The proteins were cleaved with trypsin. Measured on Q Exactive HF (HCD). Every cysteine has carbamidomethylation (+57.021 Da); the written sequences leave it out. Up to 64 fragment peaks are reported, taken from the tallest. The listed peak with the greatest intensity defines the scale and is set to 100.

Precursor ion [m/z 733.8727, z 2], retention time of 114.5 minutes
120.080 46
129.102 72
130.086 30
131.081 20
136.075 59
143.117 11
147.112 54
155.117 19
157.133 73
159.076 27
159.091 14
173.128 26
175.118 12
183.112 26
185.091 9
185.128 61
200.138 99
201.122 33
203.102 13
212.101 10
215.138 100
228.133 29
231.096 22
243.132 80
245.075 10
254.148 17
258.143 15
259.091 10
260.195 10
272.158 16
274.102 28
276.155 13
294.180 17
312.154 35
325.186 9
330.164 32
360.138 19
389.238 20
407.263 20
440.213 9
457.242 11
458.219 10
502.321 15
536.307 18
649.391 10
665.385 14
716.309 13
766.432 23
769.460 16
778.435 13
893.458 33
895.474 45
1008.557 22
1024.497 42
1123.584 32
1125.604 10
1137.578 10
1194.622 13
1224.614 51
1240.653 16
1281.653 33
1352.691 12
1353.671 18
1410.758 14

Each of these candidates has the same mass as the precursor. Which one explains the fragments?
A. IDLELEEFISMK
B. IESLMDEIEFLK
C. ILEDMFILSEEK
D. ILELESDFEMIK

Candidate B. b and y ions matched in the spectrum: 2 for A, 13 for B, 3 for C and 3 for D.

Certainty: confident
Interpreted peaks:
| m/z | ion |
|---|---|
| 215.14 | a2 |
| 243.13 | b2 |
| 129.10 | y1-H2O |
| 147.11 | y1 |
| 1224.61 | y10 |
| 120.08 | Imm-F |
| 1024.50 | y8 |
| 312.15 | b3-H2O |
| 893.46 | y7 |
| 330.16 | b3 |
| 130.09 | y1-NH3 |
| 407.26 | y3 |
| 536.31 | y4 |
| 1353.67 | y11 |
| 778.44 | y6 |
| 649.39 | y5 |
| 1137.58 | y9 |
| 260.20 | y2 |
Probable co-eluting peptide: LASADIETYLLEK, charge 2, m/z 733.39; its peaks: b2 185.13, b3 272.16, y2 276.16, y3 389.24, b5 458.22, y4 502.32, y5 665.39, y6 766.43, y7 895.47, y8 1008.56, y9 1123.58, y10 1194.62, y11 1281.65, y12 1352.69